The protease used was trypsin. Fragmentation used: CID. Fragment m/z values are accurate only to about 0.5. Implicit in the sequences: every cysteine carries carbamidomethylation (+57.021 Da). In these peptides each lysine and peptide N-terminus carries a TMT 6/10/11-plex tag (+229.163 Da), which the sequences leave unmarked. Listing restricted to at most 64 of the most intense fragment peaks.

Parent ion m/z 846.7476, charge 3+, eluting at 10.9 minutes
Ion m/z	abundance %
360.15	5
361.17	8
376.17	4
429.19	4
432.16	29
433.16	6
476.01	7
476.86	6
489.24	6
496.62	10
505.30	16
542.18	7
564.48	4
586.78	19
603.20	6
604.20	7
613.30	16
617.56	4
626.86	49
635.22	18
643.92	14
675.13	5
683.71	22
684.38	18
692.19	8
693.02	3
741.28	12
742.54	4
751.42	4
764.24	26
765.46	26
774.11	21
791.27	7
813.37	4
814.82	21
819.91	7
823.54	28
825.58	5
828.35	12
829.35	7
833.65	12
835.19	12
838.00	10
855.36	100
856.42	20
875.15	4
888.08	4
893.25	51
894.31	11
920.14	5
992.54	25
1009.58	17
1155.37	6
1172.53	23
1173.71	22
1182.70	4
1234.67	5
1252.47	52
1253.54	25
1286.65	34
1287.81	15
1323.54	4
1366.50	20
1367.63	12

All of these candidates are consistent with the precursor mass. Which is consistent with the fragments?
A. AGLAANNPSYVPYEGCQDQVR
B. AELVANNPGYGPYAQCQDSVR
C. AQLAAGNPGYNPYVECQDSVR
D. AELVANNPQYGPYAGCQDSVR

Result: C, AQLAAGNPGYNPYVECQDSVR.

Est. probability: 99%
Fragment assignments: 361.17: y3 | 429.19: b2 | 496.62: y8++ | 505.30: b9++ | 542.18: b3 | 586.78: b10++ | 604.20: y5 | 613.30: b4 | 626.86: y10++ | 643.92: b11++ | 683.71: y11++ | 684.38: b5 | 692.19: b12++ | 741.28: b6 | 764.24: y6 | 774.11: b13++ | 823.54: b14++ | 855.36: b7 | 856.42: b7 iso1 | 888.08: b15++ | 893.25: y7 | 894.31: y7 iso1 | 992.54: b9-NH3 or y8 | 1009.58: b9 | 1155.37: y9 | 1172.53: b10 | 1182.70: b20++ | 1252.47: y10 | 1253.54: y10 iso1 | 1286.65: b11 | 1287.81: b11 iso1 | 1366.50: y11 | 1367.63: y11 iso1